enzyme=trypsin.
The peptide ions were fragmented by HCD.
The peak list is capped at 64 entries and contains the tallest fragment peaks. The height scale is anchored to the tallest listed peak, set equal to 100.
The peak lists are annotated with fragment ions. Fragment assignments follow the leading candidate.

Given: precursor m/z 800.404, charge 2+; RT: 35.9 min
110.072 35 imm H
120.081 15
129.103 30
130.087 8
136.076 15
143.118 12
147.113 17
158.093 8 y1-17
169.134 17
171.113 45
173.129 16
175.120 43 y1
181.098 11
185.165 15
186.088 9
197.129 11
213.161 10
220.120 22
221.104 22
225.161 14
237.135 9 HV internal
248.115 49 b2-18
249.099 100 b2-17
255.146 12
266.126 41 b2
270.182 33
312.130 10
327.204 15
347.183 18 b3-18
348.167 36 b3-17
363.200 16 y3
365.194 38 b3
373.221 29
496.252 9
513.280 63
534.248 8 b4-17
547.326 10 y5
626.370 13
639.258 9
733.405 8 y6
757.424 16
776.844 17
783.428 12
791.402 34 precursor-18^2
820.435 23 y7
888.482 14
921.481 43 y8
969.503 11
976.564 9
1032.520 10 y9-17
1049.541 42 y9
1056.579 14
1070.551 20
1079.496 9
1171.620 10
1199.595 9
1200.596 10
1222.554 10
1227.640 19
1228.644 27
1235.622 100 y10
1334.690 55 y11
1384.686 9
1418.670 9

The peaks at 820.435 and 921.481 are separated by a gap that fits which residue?
The gap is 101.046, which matches threonine (T), residue mass 101.048.

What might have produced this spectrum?
QHVWQTSWAISTR
How sure: 99%